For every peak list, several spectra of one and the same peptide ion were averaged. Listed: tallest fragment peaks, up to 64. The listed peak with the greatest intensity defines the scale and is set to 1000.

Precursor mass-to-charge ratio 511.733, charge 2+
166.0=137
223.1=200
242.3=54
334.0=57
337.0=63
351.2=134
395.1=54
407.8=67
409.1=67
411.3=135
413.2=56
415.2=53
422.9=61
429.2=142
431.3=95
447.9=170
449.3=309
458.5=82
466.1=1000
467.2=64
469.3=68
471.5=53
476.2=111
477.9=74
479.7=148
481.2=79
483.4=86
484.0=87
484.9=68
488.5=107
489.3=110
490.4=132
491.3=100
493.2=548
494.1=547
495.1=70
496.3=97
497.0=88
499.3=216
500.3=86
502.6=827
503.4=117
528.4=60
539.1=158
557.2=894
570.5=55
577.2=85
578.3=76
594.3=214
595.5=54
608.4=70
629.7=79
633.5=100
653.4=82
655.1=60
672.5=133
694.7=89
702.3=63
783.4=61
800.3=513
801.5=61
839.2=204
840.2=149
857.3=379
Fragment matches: 166.0 y1; 223.1 y2; 351.2 y3; 466.1 y4; 594.3 y5; 429.2 b3; 557.2 b4; 800.3 b6; 857.3 b7; 577.2 y5-17; 411.3 b3-18; 539.1 b4-18; 655.1 b5-17; 783.4 b6-17; 839.2 b7-18; 502.6 parent-18^2; 467.2 y4 M+1
Call: EWLQDQGF
Probability correct: 0.99
Other possibilities: n/a
Modified residues: none
Theoretical neutral mass: 1021.4505 Da
Matched intensity: 50%
Backbone bonds with an ion: 5 of 7
Protein match: Large ribosomal subunit protein mL49 (img2, Q10139)
Organism: Schizosaccharomyces pombe
Residues the ladder does not order: E1-L3

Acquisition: Material from Schizosaccharomyces pombe was analysed. The spectra were recorded with CID fragmentation. The fragment scans are low resolution (about ±0.5 m/z).